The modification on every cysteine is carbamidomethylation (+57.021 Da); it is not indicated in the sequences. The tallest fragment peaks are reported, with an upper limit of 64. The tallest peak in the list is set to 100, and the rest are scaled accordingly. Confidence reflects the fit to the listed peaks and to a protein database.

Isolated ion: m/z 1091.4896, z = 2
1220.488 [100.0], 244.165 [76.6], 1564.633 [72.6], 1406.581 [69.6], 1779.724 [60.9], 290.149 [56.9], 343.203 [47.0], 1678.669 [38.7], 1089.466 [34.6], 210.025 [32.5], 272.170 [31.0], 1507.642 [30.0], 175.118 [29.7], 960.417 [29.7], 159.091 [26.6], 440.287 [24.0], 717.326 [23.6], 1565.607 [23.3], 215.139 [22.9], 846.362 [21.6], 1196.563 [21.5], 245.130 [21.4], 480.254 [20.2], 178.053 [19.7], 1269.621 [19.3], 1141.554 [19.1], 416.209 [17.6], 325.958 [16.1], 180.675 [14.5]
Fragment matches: [(175.118, "y1 +R"), (272.170, "y2 +P"), (343.203, "y3 +A"), (717.326, "y6 +MQD"), (846.362, "y7 +E"), (960.417, "y8 +N"), (1089.466, "y9 +E"), (1220.488, "y10 +M"), (1406.581, "y11 +W"), (1507.642, "y12 +T"), (1564.633, "y13 +G"), (1678.669, "y14 +N"), (1779.724, "y15 +T"), (290.149, "b3 +AAF"), (215.139, "int(IT)"), (159.091, "immonium W")]
Possible identities:
#1 AAFITNGTWMENEMQDAPR, probability 99%
PTMs: none; Molecular formula: C93H140N26O31S2; Calculated mass: 2180.9619 Da; Mass error: +1.2 ppm; Bond coverage: 14 of 18; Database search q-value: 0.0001; Order taken from the database: A1-F3, M14-D16

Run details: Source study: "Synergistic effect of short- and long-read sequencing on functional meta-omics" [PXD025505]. Sample conditions: organism: human gut metagenome; material: feces; clinical group: healthy; extract: protein fraction from sequential DNA/RNA/protein extraction, in-gel tryptic digest. Peptides were produced with trypsin as the protease. Note that the instrument was Q Exactive HF.